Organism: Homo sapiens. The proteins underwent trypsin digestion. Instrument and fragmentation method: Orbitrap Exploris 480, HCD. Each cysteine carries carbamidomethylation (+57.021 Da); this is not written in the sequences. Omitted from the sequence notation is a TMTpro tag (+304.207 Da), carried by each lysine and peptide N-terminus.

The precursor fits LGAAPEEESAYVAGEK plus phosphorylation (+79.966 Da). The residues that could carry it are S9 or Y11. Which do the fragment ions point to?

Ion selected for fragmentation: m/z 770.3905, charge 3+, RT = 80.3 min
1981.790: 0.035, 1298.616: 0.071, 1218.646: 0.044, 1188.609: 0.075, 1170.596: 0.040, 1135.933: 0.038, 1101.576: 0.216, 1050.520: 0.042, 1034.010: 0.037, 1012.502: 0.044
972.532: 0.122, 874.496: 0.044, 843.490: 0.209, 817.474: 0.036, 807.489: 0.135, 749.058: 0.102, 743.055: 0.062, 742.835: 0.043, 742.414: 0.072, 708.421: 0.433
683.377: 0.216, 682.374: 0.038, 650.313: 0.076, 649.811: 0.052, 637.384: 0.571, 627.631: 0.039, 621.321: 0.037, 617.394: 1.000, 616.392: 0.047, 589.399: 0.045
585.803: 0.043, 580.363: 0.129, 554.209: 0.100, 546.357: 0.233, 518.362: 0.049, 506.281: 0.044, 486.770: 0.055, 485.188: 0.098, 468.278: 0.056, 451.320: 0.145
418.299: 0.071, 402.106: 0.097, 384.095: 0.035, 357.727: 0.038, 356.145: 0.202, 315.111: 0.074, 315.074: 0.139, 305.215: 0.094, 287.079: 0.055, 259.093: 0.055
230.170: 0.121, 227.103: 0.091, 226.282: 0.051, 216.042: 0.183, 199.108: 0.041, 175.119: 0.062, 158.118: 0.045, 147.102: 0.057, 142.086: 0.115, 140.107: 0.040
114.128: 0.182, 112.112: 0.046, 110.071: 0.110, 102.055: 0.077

Modification site Y11, peptide LGAAPEEESAY[+79.9663]VAGEK. Y11 accounts for y6 at 1050.520 and b9 at 1188.609, which S9 cannot do.

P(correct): 0.95
Assigned peaks: y1 451.320, y2 580.363, y3 637.384, y4 708.421, y5 807.489, y6 1050.520, b1 418.299, b3 546.357, b4 617.394, b6 843.490, b7 972.532, b8 1101.576, b9 1188.609, b9-H2O 1170.596, a3 518.362, a4 589.399, PE-CO internal 199.108, PE internal 227.103, EE internal 259.093, AY[+79.9663]-CO internal 287.079, AY[+79.9663] internal 315.074, PEE internal 356.145, SAY[+79.9663]-H2O internal 384.095, SAY[+79.9663] internal 402.106, PEEE internal 485.188, Imm-E 102.055, Imm-Y(ph) 216.042, intact tag 305.215